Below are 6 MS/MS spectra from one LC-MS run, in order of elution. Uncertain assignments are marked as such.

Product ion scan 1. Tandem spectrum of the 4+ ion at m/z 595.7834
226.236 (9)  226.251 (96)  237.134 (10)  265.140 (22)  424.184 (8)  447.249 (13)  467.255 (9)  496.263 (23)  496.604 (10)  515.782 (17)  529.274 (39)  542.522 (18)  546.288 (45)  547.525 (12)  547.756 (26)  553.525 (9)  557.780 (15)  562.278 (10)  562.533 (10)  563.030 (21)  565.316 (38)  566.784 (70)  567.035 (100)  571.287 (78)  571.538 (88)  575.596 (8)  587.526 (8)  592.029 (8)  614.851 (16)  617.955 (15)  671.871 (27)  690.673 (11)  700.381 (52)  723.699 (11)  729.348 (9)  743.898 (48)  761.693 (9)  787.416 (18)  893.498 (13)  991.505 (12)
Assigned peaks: no assignments
Sequences that fit: unknown

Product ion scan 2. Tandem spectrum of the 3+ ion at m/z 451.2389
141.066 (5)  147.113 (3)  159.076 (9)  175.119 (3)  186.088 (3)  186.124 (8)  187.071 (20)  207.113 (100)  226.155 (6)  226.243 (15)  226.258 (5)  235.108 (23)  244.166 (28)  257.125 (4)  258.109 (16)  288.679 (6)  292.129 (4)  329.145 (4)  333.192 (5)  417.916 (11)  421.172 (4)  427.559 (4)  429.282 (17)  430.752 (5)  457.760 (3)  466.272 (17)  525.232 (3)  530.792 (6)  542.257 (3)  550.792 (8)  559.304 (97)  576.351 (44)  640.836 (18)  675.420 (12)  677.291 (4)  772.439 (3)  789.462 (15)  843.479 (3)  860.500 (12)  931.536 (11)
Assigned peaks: no assignments
Sequences that fit: no reliable match

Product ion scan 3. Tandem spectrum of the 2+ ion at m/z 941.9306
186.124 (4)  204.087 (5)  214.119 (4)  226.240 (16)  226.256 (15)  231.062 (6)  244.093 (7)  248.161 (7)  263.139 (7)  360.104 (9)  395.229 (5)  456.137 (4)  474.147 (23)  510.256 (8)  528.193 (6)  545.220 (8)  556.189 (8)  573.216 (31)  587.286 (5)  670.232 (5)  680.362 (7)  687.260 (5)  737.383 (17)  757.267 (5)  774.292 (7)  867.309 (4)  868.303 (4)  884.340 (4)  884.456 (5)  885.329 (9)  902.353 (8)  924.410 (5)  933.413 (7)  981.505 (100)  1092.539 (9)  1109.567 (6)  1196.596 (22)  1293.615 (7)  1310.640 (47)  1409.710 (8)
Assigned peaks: no assignments
Sequences that fit: none found

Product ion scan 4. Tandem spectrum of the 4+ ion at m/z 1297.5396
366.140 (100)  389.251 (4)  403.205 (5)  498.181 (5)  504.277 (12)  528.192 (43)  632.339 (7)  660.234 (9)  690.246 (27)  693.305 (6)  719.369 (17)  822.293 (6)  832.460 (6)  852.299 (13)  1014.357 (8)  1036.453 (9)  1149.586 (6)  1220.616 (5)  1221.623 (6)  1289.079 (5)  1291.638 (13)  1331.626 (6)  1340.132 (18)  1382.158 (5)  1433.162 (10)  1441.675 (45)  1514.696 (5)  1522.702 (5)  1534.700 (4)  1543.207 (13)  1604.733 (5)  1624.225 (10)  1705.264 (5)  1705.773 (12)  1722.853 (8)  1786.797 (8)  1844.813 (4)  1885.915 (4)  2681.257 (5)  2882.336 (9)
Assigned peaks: no assignments
Sequences that fit: unknown

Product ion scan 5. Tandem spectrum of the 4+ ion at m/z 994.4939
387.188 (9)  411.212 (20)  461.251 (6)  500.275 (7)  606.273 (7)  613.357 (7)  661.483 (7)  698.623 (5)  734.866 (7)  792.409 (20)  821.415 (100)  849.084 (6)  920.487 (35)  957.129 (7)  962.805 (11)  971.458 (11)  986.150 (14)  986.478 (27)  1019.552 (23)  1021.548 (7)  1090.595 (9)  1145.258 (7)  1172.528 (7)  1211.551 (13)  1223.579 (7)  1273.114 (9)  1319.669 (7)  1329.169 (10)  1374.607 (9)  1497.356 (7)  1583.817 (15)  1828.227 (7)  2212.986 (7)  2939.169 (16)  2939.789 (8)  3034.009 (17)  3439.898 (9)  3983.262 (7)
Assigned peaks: no assignments
Sequences that fit: no confident match

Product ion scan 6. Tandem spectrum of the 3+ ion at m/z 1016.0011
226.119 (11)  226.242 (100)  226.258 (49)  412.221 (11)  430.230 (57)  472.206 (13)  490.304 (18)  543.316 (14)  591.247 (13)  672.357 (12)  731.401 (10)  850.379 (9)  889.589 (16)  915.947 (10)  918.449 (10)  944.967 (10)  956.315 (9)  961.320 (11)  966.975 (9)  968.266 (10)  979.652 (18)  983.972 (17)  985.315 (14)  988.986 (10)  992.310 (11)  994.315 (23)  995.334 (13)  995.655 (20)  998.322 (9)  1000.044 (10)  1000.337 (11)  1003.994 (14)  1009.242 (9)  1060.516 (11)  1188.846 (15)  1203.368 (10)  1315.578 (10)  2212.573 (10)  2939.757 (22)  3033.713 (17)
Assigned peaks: no assignments
Sequences that fit: no confident match

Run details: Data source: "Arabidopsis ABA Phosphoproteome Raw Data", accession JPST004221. The sample comes from Arabidopsis thaliana. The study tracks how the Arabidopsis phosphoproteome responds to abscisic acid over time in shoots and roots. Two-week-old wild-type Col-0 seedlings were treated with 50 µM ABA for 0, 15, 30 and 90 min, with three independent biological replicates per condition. The sample: strain: Col-0; genotype: wild type; material: shoot; treatment: abscisic acid (ABA); dose: 50 µM; time: 90 min; extract: phosphopeptide enrichment (HAMMOC). The digesting enzyme was trypsin. Instrument: Q Exactive, HCD.